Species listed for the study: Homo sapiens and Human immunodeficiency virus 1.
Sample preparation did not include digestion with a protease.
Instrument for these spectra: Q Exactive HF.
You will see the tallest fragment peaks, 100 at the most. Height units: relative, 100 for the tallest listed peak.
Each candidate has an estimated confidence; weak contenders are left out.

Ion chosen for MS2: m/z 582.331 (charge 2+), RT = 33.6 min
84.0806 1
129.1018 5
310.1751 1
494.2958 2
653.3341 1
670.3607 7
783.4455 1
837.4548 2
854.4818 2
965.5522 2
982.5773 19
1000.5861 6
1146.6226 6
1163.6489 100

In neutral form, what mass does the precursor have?
A neutral mass of 1162.647 Da follows from (m/z − 1.00728) × 2.

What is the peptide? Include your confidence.
RIREDIAKY
Reliability: 0.99

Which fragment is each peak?
84.0806 = K-NH3 immonium, 310.1751 = y2, 494.2958 = y4, 653.3341 = b5-NH3, 670.3607 = b5, 783.4455 = b6, 837.4548 = b7-NH3, 854.4818 = b7, 965.5522 = b8-NH3, 982.5773 = b8, 1163.6489 = p

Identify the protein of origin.
Pre-mRNA-splicing factor SLU7 (SLU7, O95391, Homo sapiens), residues 266 to 274.

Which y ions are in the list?
y2 and y4.

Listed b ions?
b5, b6, b7 and b8.

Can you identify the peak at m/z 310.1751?
mz=310.1751; ion=y2; description=the last 2 residues (KY), charge 1+